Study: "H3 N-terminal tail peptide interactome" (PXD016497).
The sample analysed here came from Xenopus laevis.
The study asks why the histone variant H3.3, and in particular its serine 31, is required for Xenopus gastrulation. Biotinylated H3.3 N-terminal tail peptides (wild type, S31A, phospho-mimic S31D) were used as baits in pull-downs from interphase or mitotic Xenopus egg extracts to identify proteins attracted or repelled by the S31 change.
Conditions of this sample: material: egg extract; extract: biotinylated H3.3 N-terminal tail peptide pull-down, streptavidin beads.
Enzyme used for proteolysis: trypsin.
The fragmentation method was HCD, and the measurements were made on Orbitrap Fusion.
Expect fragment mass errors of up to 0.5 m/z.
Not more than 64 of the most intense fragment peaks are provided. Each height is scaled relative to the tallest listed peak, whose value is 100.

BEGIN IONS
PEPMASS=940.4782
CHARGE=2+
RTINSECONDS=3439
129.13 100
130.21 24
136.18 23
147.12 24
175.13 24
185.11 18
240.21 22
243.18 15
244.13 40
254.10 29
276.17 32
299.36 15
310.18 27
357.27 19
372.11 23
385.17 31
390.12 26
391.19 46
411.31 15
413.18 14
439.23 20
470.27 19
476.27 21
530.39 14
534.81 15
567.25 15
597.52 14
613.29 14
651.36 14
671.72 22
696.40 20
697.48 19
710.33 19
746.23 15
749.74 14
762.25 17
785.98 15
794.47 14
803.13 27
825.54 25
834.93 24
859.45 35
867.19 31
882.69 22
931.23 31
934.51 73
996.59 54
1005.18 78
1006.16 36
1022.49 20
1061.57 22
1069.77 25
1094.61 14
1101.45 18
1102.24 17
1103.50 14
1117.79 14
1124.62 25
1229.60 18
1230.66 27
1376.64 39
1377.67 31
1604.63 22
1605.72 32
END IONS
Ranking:
* FKDIFQEIYEKEYK - confident
Formula: C90H130N18O26
Calculated mass: 1878.9404 Da
Error: +0.8 ppm
Explained intensity: 37%
Bond coverage: 12 of 13
Observed mass: 1878.942 Da
Fragment ions:
y1-H2O+	129.13
Imm-Y	136.18
y1+	147.12
b2+	276.17
y2+	310.18
b3+	391.19
y3+	439.23
a4+	476.27
y4+	567.25
b5+	651.36
y5+	696.40
b6-NH3+	762.25
b12++	785.98
y12++	803.13
y6+	859.45
y13++	867.19
precursor-H2O++	931.23
y8+	1101.45
y9+	1229.60
y10+	1376.64
y10+ isotope	1377.67